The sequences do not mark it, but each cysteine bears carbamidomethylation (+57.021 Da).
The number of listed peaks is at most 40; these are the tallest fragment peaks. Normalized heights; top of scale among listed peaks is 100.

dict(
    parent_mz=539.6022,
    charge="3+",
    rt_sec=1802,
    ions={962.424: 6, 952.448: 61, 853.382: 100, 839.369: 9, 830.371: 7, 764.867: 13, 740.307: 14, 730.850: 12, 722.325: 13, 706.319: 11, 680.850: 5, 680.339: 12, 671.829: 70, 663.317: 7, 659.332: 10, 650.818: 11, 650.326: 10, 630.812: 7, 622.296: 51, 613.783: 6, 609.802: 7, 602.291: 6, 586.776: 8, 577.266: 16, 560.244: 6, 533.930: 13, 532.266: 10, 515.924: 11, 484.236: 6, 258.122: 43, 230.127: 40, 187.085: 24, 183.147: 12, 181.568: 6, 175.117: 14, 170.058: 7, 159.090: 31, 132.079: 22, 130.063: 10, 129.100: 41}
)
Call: AWVAWRNRCQNR 90%
Formula: C69H105N27O17S; Cleavages seen: 4 of 11; Source protein: Lysozyme C (LYZ, P61626); Residues: 126-137; Organism: Homo sapiens; Precursor neutral mass: 1615.785 Da; Residues whose order the peaks leave open: A4-N11
Fragment matches: imm. W (159.090) | y1 (175.117) | a2 (230.127) | b2 (258.122) | y11+++ (515.924) | parent-NH3+++ (533.930) | y8-NH3++ (586.776) | y9-NH3++ (622.296) | y9++ (630.812) | y10-NH3++ (671.829) | y10++ (680.339) | y11-NH3++ (764.867) | y6-NH3 (830.371)

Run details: The origin of the sample is Homo sapiens. No protease was added before measurement. Instrument used: Orbitrap Eclipse. Fragmentation used: HCD.